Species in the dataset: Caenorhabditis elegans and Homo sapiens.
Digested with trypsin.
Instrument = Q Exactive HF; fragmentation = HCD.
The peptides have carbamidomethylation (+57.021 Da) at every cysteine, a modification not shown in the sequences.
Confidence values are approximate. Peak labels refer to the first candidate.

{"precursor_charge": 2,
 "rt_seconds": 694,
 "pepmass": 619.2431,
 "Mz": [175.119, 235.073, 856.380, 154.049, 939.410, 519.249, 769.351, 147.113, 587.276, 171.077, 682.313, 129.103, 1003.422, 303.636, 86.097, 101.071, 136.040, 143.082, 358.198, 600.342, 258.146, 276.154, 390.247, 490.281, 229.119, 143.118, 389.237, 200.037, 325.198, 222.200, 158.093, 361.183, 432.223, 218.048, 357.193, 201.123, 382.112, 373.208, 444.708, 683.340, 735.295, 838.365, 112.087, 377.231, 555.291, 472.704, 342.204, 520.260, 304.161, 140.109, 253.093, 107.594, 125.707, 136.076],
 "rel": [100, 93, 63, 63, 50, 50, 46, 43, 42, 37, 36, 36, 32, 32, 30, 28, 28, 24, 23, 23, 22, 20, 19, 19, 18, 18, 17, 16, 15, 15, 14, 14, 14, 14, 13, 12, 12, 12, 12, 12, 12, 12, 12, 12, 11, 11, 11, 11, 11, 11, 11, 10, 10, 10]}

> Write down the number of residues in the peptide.
Residue count: 11.

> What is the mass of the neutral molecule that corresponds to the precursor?
Neutral mass: 1236.472 Da; formula: (m/z − 1.00728) × 2.

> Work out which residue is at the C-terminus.
Residue: arginine (R).

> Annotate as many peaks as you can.
* 112.087 = imm. R-NH3
* 136.076 = imm. Y
* 158.093 = y(1)-NH3
* 171.077 = b(2)-CH4SO
* 175.119 = y(1)
* 235.073 = b(2)
* 361.183 = y(3)
* 382.112 = b(3)
* 432.223 = y(4)
* 519.249 = y(5)
* 682.313 = y(6)
* 769.351 = y(7)
* 838.365 = y(8)-H2O
* 856.380 = y(8)
* 1003.422 = y(9)

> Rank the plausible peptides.
SM(ox)M(ox)SSYSAADR, 0.99

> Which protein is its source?
Protein SON (SON, P18583, Homo sapiens), residues 1091 to 1101.

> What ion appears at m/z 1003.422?
The peak at m/z 1003.422 comes from y(9), that is, the last 9 residues (MSSYSAADR), charge 1+.

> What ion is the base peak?
At m/z 175.119: y(1), corresponding to the last residue (R), charge 1+.